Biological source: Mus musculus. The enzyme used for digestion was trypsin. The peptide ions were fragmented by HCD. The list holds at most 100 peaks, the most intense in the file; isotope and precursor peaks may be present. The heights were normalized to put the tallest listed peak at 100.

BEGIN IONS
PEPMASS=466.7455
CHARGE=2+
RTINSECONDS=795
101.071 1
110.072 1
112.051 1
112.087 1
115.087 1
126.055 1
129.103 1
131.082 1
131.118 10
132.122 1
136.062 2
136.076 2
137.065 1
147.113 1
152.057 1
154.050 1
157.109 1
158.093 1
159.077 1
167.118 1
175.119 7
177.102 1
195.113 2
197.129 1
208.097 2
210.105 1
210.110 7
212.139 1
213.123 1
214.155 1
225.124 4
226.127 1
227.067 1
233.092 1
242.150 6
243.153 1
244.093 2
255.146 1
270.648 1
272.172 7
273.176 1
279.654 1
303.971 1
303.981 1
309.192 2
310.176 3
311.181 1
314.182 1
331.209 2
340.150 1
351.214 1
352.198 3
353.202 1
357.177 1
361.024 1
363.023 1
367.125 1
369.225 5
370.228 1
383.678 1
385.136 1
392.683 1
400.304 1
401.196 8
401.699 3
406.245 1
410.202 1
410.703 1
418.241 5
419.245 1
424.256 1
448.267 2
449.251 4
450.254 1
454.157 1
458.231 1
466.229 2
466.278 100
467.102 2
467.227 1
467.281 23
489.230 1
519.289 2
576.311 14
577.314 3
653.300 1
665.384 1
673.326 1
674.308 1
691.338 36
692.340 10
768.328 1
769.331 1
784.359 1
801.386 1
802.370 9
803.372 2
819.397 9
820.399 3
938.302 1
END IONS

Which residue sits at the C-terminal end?
R = arginine.

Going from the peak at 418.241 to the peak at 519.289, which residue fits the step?
The gap equals 101.048 and corresponds to threonine (T), which has a residue mass of 101.048.

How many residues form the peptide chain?
9 residues in total.

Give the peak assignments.
m/z 101.071: Q immonium
m/z 112.087: R-NH3 immonium
m/z 131.082: int(GT-CO)
m/z 157.109: y1-H2O
m/z 158.093: y1-NH3
m/z 159.077: int(GT)
m/z 175.119: y1
m/z 214.155: a2
m/z 225.124: b2-NH3
m/z 226.127: b2-NH3 13C
m/z 242.150: b2
m/z 243.153: b2 13C
m/z 244.093: int(QN[+0.9840])
m/z 279.654: y6-H2O(2+)
m/z 314.182: y3-NH3
m/z 331.209: y3
m/z 340.150: b3-NH3
m/z 357.177: b3
m/z 401.196: y8-H2O(2+)
m/z 401.699: y8-H2O(2+) 13C
m/z 410.202: y8(2+)
m/z 410.703: y8(2+) 13C
m/z 418.241: y4
m/z 419.245: y4 13C
m/z 458.231: p-NH3(2+)
m/z 519.289: y5
m/z 576.311: y6
m/z 577.314: y6 13C
m/z 673.326: y7-H2O
m/z 674.308: y7-NH3
m/z 691.338: y7
m/z 692.340: y7 13C
m/z 801.386: y8-H2O
m/z 802.370: y8-NH3
m/z 803.372: y8-NH3 13C
m/z 819.397: y8
m/z 820.399: y8 13C

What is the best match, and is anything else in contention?
1. IQN[+0.9840]GTSGVR, probability 0.99

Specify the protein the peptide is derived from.
Heterogeneous nuclear ribonucleoprotein H2 (Hnrnph2, P70333), residues 36 to 44.

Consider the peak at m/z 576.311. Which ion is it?
What appears at m/z 576.311 is y6, namely the last 6 residues (GTSGVR), charge 1+.

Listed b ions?
b2 and b3.